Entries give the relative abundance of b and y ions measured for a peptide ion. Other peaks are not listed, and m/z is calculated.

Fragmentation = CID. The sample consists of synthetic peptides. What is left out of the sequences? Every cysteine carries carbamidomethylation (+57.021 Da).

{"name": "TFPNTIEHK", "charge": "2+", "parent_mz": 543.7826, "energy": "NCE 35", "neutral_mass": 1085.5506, "mz": [249.123, 284.172, 413.214, 419.725, 493.259, 526.298, 627.346, 741.389, 838.442, 940.452], "intensity": [110, 20, 10, 999, 30, 40, 20, 20, 639, 10], "ion": ["b2", "y2", "y3", "y7++", "y8++", "y4", "y5", "y6", "y7", "b8"]}

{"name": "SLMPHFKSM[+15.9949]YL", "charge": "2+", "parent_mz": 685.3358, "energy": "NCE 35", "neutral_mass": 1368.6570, "mz": [201.123, 283.641, 295.165, 332.164, 429.217, 442.201, 464.739, 471.231, 519.758, 529.233, 538.257, 566.276, 585.278, 619.788, 641.820, 657.328, 713.344, 804.396, 841.439, 928.471, 941.455, 1038.508, 1075.506, 1169.548], "intensity": [40, 20, 90, 20, 20, 30, 10, 310, 999, 40, 120, 40, 250, 310, 50, 110, 70, 160, 50, 20, 50, 490, 70, 20], "ion": ["b2", "b5++", "y2", "b3", "b4", "y3", "b8++", "y7++", "y8++", "y4", "b9++", "b5", "y9++", "b10++", "y10++", "y5", "b6", "y6", "b7", "b8", "y7", "y8", "b9", "y9"]}

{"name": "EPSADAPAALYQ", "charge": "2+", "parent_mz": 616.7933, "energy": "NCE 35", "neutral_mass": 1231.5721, "mz": [227.103, 310.140, 385.172, 423.224, 494.261, 500.199, 565.298, 571.236, 662.351, 733.388, 739.326, 810.363, 848.415, 923.447, 1006.484, 1086.510], "intensity": [20, 659, 10, 190, 80, 130, 60, 190, 230, 70, 60, 270, 20, 999, 10, 639], "ion": ["b2", "y2", "b4", "y3", "y4", "b5", "y5", "b6", "y6", "y7", "b8", "b9", "y8", "b10", "y10", "b11"]}

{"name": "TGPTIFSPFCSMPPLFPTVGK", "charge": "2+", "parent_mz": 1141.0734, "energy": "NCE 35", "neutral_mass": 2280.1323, "mz": [404.250, 470.261, 501.303, 617.329, 648.372, 704.361, 761.456, 789.396, 801.414, 832.912, 858.508, 906.447, 948.483, 955.561, 962.989, 1062.039, 1086.602, 1090.550, 1108.513, 1173.634, 1195.545, 1326.586, 1333.664, 1423.638, 1480.733, 1577.786, 1633.775, 1664.818, 1780.844, 1811.886, 1924.970], "intensity": [10, 30, 330, 50, 150, 40, 10, 20, 10, 30, 90, 20, 30, 999, 20, 180, 120, 40, 50, 100, 40, 330, 80, 30, 40, 629, 130, 400, 300, 320, 10], "ion": ["y4", "b5", "y5", "b6", "y6", "b7", "y7", "y14++", "b8", "y15++", "y8", "y16++", "b9", "y9", "y17++", "y19++", "y10", "y20++", "b10", "y11", "b11", "b12", "y12", "b13", "y13", "y14", "b15", "y15", "b16", "y16", "y17"]}

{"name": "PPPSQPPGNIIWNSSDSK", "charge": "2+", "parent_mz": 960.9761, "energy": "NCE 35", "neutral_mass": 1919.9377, "mz": [349.172, 436.204, 507.256, 523.236, 604.309, 637.279, 707.852, 823.358, 863.923, 872.426, 912.450, 936.442, 985.510, 1049.526, 1098.594, 1163.569, 1220.591, 1284.674, 1317.643, 1398.716, 1414.696, 1485.749, 1542.755, 1572.781, 1629.787, 1687.807, 1726.839, 1774.839], "intensity": [20, 20, 170, 60, 20, 100, 160, 260, 300, 40, 949, 130, 80, 40, 210, 20, 60, 100, 120, 70, 999, 20, 10, 10, 20, 230, 180, 10], "ion": ["y3", "y4", "b5", "y5", "b6", "y6", "y13++", "y7", "y16++", "b9", "y17++", "y8", "b10", "y9", "b11", "y10", "y11", "b12", "y12", "b13", "y13", "b14", "y14", "b15", "y15", "b16", "y16", "b17"]}

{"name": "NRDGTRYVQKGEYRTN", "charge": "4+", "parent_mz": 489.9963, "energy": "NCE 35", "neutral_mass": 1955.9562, "mz": [195.608, 222.104, 271.151, 341.661, 350.678, 370.172, 386.178, 390.210, 406.883, 419.879, 425.890, 432.210, 434.220, 443.200, 468.904, 471.913, 481.744, 498.249, 523.259, 524.602, 544.247, 545.773, 547.783, 553.273, 562.945, 575.292, 608.975, 609.821, 614.978, 629.315, 682.315, 739.337, 867.432], "intensity": [20, 20, 20, 10, 110, 50, 460, 50, 30, 170, 160, 160, 60, 20, 180, 50, 759, 20, 40, 969, 20, 899, 30, 310, 60, 30, 20, 999, 20, 70, 110, 330, 30], "ion": ["y3++", "b4++", "b2", "y5++", "b6++", "y6++", "b3", "y3", "b10+++", "y10+++", "b11+++", "b7++", "y7++", "b4", "b12+++", "y11+++", "b8++", "y8++", "b13+++", "y13+++", "b5", "b9++", "y9++", "y4", "y14+++", "b14+++", "b15+++", "b10++", "y15+++", "y10++", "y5", "y6", "y7"]}

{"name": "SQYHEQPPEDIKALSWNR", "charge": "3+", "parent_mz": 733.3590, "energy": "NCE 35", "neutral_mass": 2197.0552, "mz": [216.098, 373.701, 379.161, 435.691, 437.748, 475.241, 484.217, 494.290, 516.220, 548.738, 551.804, 562.273, 606.252, 616.325, 645.263, 662.794, 664.852, 675.357, 713.378, 726.841, 746.394, 762.360, 773.321, 777.407, 818.902, 841.928, 862.418, 870.374, 874.489, 910.458, 955.458, 967.427, 987.573, 991.990, 1012.479, 1096.469, 1102.600, 1211.496, 1231.643, 1324.580, 1328.696, 1425.749], "intensity": [14, 42, 28, 28, 113, 84, 42, 394, 84, 28, 70, 253, 141, 28, 211, 239, 70, 366, 999, 42, 647, 127, 464, 28, 84, 183, 84, 70, 183, 310, 70, 42, 56, 225, 28, 70, 28, 239, 14, 127, 14, 28], "ion": ["b2", "y6++", "b3", "b7++", "y7++", "y3", "b8++", "y8++", "b4", "b9++", "y9++", "y4", "b10++", "y10++", "b5", "b11++", "y11++", "y5", "y12++", "b12++", "y6", "b13++", "b6", "y13++", "b14++", "y14++", "b15++", "b7", "y7", "y15++", "b16++", "b8", "y8", "y16++", "b17++", "b9", "y9", "b10", "y10", "b11", "y11", "y12"]}

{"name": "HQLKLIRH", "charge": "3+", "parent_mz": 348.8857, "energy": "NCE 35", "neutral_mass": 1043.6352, "mz": [156.077, 213.135, 254.156, 266.125, 269.677, 310.698, 312.178, 333.724, 367.240, 379.209, 390.266, 425.262, 445.290, 454.295, 507.304, 538.346], "intensity": [80, 20, 20, 130, 410, 250, 90, 70, 40, 100, 70, 270, 410, 999, 120, 200], "ion": ["y1", "y3++", "b4++", "b2", "y4++", "b5++", "y2", "y5++", "b6++", "b3", "y6++", "y3", "b7++", "y7++", "b4", "y4"]}

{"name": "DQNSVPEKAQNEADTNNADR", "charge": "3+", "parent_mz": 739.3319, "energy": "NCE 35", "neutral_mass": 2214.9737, "mz": [244.093, 358.136, 445.168, 475.226, 544.236, 549.265, 560.237, 589.269, 606.286, 659.785, 670.807, 690.317, 706.326, 723.832, 763.840, 788.353, 805.344, 814.363, 836.880, 871.385, 876.381, 886.414, 928.406, 929.930, 963.925, 969.464, 986.951, 1005.423, 1097.522, 1119.466], "intensity": [30, 20, 30, 10, 110, 20, 20, 30, 20, 10, 60, 50, 60, 20, 10, 10, 80, 20, 999, 10, 80, 110, 10, 60, 10, 10, 140, 20, 10, 20], "ion": ["b2", "b3", "b4", "y4", "b5", "b10++", "y10++", "y5", "b11++", "y12++", "b12++", "y6", "b13++", "y13++", "b14++", "y14++", "y7", "b15++", "y15++", "b16++", "y8", "y16++", "b17++", "y17++", "b18++", "b9", "y18++", "y9", "b10", "y10"]}

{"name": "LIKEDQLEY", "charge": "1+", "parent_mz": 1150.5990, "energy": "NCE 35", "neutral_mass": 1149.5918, "mz": [355.270, 484.313, 552.266, 599.340, 667.293, 727.398, 796.336, 840.483, 924.431, 969.525, 1037.515], "intensity": [100, 240, 50, 250, 20, 300, 30, 619, 699, 999, 30], "ion": ["b3", "b4", "y4", "b5", "y5", "b6", "y6", "b7", "y7", "b8", "y8"]}

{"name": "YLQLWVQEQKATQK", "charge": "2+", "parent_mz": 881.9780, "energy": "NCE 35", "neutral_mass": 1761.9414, "mz": [275.171, 277.155, 376.219, 405.213, 447.256, 518.297, 530.293, 575.351, 623.333, 658.854, 679.875, 694.372, 703.410, 704.377, 743.904, 744.896, 800.446, 803.445, 808.925, 832.452, 931.504, 960.511, 1059.579, 1060.546, 1188.605, 1245.659, 1316.700, 1358.743, 1387.737, 1486.801, 1488.785, 1599.885, 1616.843], "intensity": [30, 70, 130, 340, 170, 150, 20, 150, 80, 20, 150, 20, 180, 280, 320, 50, 170, 270, 40, 300, 90, 589, 999, 450, 110, 899, 40, 270, 200, 60, 120, 10, 60], "ion": ["y2", "b2", "y3", "b3", "y4", "b4", "y9++", "y5", "y10++", "b10++", "y11++", "b11++", "y6", "b5", "y12++", "b12++", "y13++", "b6", "b13++", "y7", "b7", "y8", "y9", "b8", "b9", "y10", "b10", "y11", "b11", "y12", "b12", "y13", "b13"]}

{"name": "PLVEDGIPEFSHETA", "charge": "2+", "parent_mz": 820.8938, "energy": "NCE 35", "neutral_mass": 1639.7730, "mz": [310.213, 439.255, 457.204, 544.236, 554.282, 611.304, 661.325, 691.305, 724.388, 725.846, 776.370, 917.400, 950.483, 1030.484, 1087.505, 1097.551, 1184.583, 1202.532, 1321.642, 1331.575, 1430.643], "intensity": [40, 80, 20, 30, 160, 70, 20, 60, 280, 170, 170, 999, 30, 30, 140, 30, 20, 70, 10, 70, 60], "ion": ["b3", "b4", "y4", "y5", "b5", "b6", "b12++", "y6", "b7", "b13++", "b14++", "y8", "b9", "y9", "y10", "b10", "b11", "y11", "b12", "y12", "y13"]}